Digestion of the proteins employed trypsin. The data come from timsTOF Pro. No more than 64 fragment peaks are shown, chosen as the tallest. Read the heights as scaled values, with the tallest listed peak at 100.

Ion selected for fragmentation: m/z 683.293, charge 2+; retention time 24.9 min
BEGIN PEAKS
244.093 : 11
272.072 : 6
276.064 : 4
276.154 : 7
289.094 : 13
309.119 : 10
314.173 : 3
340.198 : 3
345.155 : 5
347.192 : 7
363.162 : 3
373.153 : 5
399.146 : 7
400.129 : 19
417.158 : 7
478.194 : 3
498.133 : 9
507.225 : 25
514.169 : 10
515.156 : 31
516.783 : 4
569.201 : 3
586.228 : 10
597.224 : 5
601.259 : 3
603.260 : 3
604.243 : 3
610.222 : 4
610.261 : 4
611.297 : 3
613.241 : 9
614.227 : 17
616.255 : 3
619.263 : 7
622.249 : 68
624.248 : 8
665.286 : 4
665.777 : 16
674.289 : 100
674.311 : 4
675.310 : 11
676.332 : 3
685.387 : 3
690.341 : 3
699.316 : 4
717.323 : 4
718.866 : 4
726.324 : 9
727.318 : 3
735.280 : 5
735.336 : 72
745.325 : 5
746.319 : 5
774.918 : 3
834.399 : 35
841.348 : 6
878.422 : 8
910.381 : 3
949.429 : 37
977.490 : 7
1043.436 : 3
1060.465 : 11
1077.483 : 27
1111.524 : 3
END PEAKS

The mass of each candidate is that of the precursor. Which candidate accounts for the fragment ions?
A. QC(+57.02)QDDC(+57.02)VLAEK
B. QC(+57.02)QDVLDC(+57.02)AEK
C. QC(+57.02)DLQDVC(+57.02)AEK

Pick B, QC(+57.02)QDVLDC(+57.02)AEK.

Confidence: very high
Fragment assignments:
* 244.093 = internal QD
* 272.072 = b2-NH3
* 276.064 = internal DC(+57.02)
* 276.154 = y2
* 289.094 = b2
* 347.192 = y3
* 399.146 = b3-H2O
* 400.129 = b3-NH3
* 417.158 = b3
* 507.225 = y4
* 514.169 = b4-H2O
* 515.156 = b4-NH3
* 604.243 = y5-H2O
* 610.261 = y10-H2O++
* 613.241 = b5-H2O
* 614.227 = b5-NH3
* 619.263 = y10++
* 622.249 = y5
* 674.289 = prec-H2O++
* 717.323 = y6-H2O
* 726.324 = b6-H2O
* 727.318 = b6-NH3
* 735.336 = y6
* 834.399 = y7
* 841.348 = b7-H2O
* 949.429 = y8
* 1060.465 = y9-NH3
* 1077.483 = y9